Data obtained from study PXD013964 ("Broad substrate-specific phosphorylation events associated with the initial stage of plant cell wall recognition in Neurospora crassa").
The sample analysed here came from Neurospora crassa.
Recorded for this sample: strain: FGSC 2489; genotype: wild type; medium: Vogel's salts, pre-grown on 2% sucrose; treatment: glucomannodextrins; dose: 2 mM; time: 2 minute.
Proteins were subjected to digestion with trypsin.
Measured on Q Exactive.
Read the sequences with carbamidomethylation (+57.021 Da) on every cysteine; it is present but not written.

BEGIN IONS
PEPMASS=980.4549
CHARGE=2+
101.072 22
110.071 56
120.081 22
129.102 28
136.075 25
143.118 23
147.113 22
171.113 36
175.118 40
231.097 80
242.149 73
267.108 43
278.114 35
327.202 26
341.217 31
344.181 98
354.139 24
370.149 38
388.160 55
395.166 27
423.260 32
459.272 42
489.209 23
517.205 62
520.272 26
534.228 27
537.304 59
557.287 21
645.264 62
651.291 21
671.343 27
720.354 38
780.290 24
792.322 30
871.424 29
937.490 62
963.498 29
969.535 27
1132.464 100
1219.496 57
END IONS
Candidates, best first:
1) AVAVATDISPPASPCGMCR (prob. 90%)
Molecular formula: C80H134N24O27S3; Bonds covered: 7 of 18; Protein: Cytidine deaminase (NCU08359, Q7SGQ6); Residues the ladder does not order: A1-V2, A5-I8, P10-S13, P14-C18
Matched peaks: 175.118: y1, 780.290: y6, 1132.464: y10, 1219.496: y11, 171.113: b2, 242.149: b3, 341.217: b4, 143.118: a2